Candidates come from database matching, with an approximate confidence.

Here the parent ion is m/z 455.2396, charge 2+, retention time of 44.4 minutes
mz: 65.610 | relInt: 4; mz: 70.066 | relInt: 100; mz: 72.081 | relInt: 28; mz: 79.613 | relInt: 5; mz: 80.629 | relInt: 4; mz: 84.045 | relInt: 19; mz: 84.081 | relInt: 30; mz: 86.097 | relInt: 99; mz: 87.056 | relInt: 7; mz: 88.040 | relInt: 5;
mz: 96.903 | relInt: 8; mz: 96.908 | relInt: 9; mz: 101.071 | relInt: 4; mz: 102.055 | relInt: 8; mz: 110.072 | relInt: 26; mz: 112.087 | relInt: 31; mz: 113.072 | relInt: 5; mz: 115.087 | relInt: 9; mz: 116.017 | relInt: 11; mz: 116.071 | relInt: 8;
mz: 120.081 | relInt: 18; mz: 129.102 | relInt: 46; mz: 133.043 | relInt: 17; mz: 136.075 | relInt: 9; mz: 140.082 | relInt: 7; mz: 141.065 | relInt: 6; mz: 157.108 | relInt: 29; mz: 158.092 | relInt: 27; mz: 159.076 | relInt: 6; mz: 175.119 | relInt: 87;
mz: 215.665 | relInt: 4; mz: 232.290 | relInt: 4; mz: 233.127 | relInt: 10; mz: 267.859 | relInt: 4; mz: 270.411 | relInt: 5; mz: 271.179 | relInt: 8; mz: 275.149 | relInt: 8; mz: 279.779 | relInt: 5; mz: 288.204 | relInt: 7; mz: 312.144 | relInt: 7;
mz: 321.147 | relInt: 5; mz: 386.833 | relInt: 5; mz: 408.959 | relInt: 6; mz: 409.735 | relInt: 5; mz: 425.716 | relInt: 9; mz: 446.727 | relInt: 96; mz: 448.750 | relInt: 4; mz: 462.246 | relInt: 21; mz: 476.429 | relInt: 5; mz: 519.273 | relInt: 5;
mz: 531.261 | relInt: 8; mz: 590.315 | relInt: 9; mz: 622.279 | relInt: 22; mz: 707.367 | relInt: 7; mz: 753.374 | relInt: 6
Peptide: RYAAC(cam)IR
ID confidence: favoured, 75%
Competing matches: RYAAC(cam)LR [outside chance, 25%]
Mass alone cannot separate the I and L versions.
Measured neutral mass: 908.465 Da
Identified fragments under the best match:
- 86.097: immonium L/I
- 112.087: immonium R-NH3
- 133.043: immonium C(cam)
- 136.075: immonium Y
- 157.108: y1-H2O
- 158.092: y1-NH3
- 175.119: y1
- 271.179: y2-NH3
- 288.204: y2
- 446.727: precursor-NH3++
- 462.246: b4
- 519.273: y4
- 590.315: y5
- 622.279: b5
- 753.374: y6

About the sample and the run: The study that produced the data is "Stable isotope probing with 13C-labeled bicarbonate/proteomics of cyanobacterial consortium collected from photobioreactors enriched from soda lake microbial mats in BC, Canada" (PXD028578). Taxon: Phormidium sp. OSCR. Stable isotope probing with 13C-bicarbonate combined with metaproteomics was used to follow carbon transfer from the cyanobacterium Candidatus Phormidium alkaliphilum to heterotrophic members of an alkaliphilic soda-lake consortium. Cultures from a stirred photobioreactor received 2% 13C bicarbonate under a 16:8 h light:dark cycle. Samples were taken initially and at the end of each day and night over two days. Sample details: material: cell pellet; treatment: 13C-bicarbonate (2% 13C); setting: stirred photobioreactor, 16:8 h light:dark. Proteins were subjected to digestion with trypsin. MS instrument: Q Exactive | fragmentation: HCD.